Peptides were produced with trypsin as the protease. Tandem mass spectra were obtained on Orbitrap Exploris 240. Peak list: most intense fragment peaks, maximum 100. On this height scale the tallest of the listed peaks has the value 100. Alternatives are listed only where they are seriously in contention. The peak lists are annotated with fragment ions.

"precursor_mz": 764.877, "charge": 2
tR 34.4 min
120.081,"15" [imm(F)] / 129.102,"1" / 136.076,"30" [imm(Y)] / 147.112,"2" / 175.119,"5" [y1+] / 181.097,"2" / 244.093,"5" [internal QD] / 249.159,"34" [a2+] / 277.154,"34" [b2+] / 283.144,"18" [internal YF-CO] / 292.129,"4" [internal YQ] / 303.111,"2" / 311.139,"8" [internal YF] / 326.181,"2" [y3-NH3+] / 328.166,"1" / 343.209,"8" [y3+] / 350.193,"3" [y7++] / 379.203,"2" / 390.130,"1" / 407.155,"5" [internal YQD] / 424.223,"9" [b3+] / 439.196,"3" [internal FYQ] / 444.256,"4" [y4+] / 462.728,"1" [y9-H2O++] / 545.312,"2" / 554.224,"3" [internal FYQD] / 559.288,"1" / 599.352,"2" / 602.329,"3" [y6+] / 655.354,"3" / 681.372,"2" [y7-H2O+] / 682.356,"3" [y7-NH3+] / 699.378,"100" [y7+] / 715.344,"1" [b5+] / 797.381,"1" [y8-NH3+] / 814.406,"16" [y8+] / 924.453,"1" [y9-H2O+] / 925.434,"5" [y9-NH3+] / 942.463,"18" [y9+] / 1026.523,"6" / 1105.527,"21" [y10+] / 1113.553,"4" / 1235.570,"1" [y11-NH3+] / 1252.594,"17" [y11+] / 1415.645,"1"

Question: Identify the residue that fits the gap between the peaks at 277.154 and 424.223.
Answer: A residue mass of 147.068, that of phenylalanine (F), matches the observed gap of 147.069.

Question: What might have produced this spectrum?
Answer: LYFYQDPGTTPAR
ID confidence: high, 99%

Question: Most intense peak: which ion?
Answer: m/z 699.378 is assigned as y7+, that is, the last 7 residues (PGTTPAR), charge 1+.

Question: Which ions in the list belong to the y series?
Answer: y1, y3, y4, y6, y7, y8, y9, y10 and y11.

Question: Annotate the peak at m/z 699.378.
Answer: The peak at m/z 699.378 is assigned to y7+, which represents the last 7 residues (PGTTPAR), charge 1+.